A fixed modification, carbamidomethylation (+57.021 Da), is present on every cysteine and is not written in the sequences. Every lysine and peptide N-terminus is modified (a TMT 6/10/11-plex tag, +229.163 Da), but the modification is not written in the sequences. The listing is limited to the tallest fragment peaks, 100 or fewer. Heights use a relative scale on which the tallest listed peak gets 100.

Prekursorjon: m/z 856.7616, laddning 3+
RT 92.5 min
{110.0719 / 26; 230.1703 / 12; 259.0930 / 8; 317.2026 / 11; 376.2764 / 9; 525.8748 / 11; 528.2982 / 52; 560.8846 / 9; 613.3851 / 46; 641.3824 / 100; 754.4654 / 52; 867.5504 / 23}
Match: SPNIILSDANMEEAVEQAHSAL
P(correct): 0.60
Alternative assignments: another sequence or form (0.40)
Observed mass: 2567.263 Da
What each peak is: b1 (317.20); b3 (528.30); b4 (641.38); b5 (754.47); b6 (867.55); a4 (613.39); int(EE) (259.09); immonium H (110.07); intact tag (230.17)

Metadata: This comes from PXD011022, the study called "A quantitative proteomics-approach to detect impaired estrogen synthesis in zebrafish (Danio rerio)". The sample was obtained from Danio rerio. Conditions of this sample: material: liver; time: 21 days exposure. Peptides were generated by digestion with trypsin. MS instrument: Q Exactive.